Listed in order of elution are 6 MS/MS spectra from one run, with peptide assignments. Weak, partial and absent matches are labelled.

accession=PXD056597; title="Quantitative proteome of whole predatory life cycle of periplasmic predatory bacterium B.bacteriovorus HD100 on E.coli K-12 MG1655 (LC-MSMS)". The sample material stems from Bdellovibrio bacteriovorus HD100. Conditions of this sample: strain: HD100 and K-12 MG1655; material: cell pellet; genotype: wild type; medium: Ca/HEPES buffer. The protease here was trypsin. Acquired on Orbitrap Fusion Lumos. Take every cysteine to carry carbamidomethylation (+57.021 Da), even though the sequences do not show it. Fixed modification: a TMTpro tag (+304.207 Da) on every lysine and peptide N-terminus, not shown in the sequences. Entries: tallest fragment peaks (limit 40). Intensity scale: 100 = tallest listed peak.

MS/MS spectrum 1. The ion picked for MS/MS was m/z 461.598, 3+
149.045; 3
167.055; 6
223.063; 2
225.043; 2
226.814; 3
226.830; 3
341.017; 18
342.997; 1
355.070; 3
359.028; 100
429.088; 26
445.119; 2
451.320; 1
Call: not identified

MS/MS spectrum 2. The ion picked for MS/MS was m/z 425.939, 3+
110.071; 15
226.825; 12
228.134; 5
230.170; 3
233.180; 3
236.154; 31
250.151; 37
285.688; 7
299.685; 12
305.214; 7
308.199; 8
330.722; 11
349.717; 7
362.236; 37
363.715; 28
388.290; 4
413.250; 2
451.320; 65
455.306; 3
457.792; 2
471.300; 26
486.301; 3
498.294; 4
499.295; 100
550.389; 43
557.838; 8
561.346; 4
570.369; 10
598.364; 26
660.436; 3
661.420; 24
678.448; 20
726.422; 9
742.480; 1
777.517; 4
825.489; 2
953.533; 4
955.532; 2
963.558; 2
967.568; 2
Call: unknown

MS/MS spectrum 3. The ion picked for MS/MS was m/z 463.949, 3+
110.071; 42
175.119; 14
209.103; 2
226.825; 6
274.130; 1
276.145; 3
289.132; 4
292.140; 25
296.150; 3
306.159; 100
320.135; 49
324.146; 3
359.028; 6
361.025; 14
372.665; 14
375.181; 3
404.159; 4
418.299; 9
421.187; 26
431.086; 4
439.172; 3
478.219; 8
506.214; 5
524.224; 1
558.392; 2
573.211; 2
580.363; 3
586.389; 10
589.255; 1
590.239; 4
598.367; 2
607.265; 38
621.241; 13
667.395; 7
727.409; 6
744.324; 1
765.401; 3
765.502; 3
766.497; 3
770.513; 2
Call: LPAHSEK, less likely
Ions assigned:
- Imm-H, 110.07
- b_1, 418.30
- a_3, 558.39
- y_2, 580.36
- b_3, 586.39
- y_3, 667.40

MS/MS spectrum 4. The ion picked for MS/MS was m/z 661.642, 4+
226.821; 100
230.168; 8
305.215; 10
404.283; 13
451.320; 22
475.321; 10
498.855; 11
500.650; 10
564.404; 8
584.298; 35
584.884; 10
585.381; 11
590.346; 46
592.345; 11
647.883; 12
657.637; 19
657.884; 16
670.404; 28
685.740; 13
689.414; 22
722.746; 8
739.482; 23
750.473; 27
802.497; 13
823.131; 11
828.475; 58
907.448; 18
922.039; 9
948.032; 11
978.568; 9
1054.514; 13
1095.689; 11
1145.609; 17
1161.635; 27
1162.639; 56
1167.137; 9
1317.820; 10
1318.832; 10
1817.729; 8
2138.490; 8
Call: no confident match

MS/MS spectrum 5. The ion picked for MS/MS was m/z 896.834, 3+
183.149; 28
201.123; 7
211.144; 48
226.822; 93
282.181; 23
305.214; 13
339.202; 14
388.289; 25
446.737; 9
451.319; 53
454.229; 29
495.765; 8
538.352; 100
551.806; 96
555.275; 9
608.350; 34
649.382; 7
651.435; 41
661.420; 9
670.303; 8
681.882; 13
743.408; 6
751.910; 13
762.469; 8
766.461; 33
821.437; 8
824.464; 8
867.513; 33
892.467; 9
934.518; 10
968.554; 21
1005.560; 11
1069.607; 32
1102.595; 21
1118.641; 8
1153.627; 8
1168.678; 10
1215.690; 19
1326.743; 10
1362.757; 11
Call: none found

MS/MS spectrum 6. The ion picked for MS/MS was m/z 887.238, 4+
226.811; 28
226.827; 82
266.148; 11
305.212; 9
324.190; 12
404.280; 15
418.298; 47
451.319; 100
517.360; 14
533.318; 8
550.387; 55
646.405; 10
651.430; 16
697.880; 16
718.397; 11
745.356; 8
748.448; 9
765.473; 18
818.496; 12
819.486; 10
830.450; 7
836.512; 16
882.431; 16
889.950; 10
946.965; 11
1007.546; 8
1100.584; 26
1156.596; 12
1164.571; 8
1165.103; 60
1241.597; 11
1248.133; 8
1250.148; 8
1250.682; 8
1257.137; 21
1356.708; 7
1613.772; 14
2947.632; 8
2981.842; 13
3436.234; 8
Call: not identified